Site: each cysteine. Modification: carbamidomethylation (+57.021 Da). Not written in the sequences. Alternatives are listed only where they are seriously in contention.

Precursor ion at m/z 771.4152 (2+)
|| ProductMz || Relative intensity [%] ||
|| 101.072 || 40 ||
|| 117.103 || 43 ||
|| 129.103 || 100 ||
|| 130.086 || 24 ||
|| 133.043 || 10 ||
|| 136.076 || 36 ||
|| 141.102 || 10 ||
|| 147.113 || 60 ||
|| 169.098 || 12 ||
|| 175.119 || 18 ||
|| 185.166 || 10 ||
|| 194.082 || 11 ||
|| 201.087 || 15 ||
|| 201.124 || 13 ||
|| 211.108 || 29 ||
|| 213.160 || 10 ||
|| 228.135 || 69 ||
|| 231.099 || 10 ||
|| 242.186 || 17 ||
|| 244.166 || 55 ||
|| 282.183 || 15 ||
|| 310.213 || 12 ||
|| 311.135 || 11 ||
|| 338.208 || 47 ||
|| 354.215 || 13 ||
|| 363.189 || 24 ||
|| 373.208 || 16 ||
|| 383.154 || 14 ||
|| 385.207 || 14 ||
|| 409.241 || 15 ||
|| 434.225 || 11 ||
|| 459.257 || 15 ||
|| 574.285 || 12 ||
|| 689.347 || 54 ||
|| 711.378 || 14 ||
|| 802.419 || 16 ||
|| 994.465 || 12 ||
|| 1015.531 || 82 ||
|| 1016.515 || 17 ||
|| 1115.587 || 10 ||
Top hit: VQQAEALITESQPK
P(correct): 99%
Chemical formula: C66H112N18O24
Calculated monoisotopic mass: 1540.8097 Da
Mass error: +4.0 ppm
Matched intensity: 48%
Cleavages seen: 6 of 13
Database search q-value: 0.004
Source protein: V-type ATP synthase subunit I (HMPREF9195_00226, A0AA87TFG3)
Protein positions: 52-65
Stretches of unproven order: V1-Q2, Q3-A4, E5-I8, T9-E10, S11-Q12
Peak annotations:
mz,ion
101.07,imm. Q
129.10,y1-H2O
130.09,y1-NH3
147.11,y1
211.11,b2-NH3
228.14,b2
244.17,y2
354.22,y3-H2O
385.21,int(AEAL)
459.26,y4
689.35,y6
1115.59,y10

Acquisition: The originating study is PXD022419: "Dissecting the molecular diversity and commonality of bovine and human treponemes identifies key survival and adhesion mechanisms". The sample: organism: Treponema sp. T19; material: cell pellet. The protease used was trypsin. Instrument for these spectra: Q Exactive.